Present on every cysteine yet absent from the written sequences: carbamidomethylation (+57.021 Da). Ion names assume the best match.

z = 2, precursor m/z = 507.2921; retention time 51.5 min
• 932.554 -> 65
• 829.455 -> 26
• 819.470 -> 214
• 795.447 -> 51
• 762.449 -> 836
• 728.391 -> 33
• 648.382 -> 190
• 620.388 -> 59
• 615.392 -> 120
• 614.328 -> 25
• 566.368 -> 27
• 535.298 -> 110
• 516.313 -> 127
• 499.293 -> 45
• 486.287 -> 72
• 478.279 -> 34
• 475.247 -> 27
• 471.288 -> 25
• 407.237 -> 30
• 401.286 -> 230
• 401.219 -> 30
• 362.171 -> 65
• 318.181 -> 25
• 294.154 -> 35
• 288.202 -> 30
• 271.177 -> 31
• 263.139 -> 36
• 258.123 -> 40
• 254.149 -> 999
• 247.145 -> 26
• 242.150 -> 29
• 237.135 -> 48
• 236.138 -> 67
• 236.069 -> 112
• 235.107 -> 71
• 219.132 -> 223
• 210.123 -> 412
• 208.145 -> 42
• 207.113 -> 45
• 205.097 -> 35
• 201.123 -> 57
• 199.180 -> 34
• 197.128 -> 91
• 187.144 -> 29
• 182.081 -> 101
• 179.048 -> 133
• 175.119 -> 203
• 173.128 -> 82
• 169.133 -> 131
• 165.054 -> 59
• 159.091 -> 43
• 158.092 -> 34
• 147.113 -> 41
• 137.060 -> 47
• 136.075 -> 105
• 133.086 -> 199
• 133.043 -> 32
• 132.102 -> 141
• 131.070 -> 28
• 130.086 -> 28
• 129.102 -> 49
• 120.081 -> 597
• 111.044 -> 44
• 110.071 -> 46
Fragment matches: 110.071 is imm(H), 120.081 is imm(F), 132.102 is y1, 201.123 is y2-18, 219.132 is y2, 237.135 is b2, 242.150 is internal GLA, 294.154 is b3, 318.181 is internal GIF, 407.237 is b4, 478.279 is b5, 535.298 is b6, 620.388 is a7, 648.382 is b7, 795.447 is b8
ID: VHGLAGIFSL (0.99)
Mods: none | Calculated monoisotopic mass: 1012.5706 Da | Precursor mass error: -0.9 ppm | Stretches of unproven order: V1-H2

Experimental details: The sample was prepared from Arabidopsis thaliana. Recorded for this sample: material: anthers; time: flower stage 12-15; genotype: wild type; extract: anti-FLAG immunoprecipitation. Enzyme used for proteolysis: trypsin. Spectra from LTQ, fragmentation method HCD.